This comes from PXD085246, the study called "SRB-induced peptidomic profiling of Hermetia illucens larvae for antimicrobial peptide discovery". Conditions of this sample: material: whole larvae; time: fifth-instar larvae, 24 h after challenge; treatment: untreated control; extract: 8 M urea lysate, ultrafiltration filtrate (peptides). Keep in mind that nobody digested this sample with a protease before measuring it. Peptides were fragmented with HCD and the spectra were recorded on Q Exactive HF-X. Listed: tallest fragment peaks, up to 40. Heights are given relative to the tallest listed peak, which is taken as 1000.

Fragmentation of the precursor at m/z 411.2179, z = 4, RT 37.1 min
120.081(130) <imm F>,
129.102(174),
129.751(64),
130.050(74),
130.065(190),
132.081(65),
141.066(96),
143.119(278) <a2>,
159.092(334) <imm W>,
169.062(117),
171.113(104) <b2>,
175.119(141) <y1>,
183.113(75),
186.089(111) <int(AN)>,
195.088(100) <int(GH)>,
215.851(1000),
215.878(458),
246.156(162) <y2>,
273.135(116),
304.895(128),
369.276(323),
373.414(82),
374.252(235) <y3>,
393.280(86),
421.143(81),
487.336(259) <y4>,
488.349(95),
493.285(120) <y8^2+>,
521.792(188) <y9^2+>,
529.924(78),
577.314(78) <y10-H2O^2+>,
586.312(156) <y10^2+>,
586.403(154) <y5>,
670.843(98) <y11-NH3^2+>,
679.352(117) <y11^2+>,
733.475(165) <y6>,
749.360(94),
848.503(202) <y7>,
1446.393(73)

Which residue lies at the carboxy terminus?
Arginine, R.

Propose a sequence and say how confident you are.
VANWEGHDFVIKAR - 99%

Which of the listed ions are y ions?
y1, y2, y3, y4, y5, y6, y7, y8, y9, y10 and y11.

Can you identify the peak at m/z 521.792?
Peak m/z 521.792 -> y9^2+: the last 9 residues (GHDFVIKAR), charge 2+.

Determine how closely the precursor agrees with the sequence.
Error +0.1 ppm vs. calculated m/z 411.2179.

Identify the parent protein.
Uncharacterized protein (HERILL_LOCUS7955, A0A7R8UQI8), residues 493 to 506.